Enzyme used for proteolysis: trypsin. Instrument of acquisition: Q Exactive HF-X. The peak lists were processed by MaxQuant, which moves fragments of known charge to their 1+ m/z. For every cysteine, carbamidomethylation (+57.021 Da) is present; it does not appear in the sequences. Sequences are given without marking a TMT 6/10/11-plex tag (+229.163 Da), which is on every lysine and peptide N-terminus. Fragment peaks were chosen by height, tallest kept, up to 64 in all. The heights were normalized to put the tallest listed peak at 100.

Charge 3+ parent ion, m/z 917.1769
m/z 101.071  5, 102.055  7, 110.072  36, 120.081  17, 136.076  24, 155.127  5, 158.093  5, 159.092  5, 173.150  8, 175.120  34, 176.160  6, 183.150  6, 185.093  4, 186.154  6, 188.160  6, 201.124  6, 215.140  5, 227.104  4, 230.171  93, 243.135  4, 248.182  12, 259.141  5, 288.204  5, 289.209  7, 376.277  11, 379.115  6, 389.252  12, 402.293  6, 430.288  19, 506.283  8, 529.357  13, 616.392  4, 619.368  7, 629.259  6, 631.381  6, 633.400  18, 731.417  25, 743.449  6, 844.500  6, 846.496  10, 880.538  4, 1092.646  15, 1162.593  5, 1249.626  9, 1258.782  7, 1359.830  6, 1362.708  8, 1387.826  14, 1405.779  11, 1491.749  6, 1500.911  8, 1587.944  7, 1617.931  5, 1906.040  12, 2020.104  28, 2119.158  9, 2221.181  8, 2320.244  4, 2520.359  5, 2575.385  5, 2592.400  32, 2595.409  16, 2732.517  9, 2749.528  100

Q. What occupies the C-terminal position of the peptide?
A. R, arginine.

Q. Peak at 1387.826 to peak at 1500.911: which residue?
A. The peaks are 113.085 apart, matching leucine or isoleucine (L/I) with residue mass 113.084.

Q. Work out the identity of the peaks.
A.
| m/z | ion |
|---|---|
| 2749.528 | parent+ |
| 230.171 | intact tag |
| 175.120 | y1+ |
| 2020.104 | b15+ |
| 731.417 | b5+ |
| 430.288 | b2+ |
| 1387.826 | b9+ |
| 529.357 | b3+ |
| 1906.040 | b14+ |
| 389.252 | y3+ |
| 1249.626 | y11+ |
| 2119.158 | b16+ |
| 1500.911 | b10+ |
| 2221.181 | y18+ |
| 1362.708 | y12+ |
| 102.055 | immonium E |
| 1258.782 | b8+ |
| 289.209 | a1+ |
| 1587.944 | b11+ |
| 844.500 | b6+ |
| 402.293 | a2+ |
| 631.381 | y5+ |
| 1359.830 | a9+ |
| 1491.749 | y13+ |
| 158.093 | y1-NH3+ |
| 259.141 | y2-NH3+ |
| 1162.593 | y10+ |
| 2320.244 | y19+ |
| 616.392 | b4+ |

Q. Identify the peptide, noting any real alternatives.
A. {"SLVSDIGKELSSCANVLELTR": "99%"}

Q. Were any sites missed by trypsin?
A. No cut occurred after K8, so the count is 1.

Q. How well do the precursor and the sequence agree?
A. The calculated m/z equals 917.1772; accordingly, the error equals -0.3 ppm.

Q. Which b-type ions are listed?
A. b2, b3, b4, b5, b6, b8, b9, b10, b11, b14, b15 and b16.

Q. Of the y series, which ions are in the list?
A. y1, y3, y5, y10, y11, y12, y13, y18 and y19.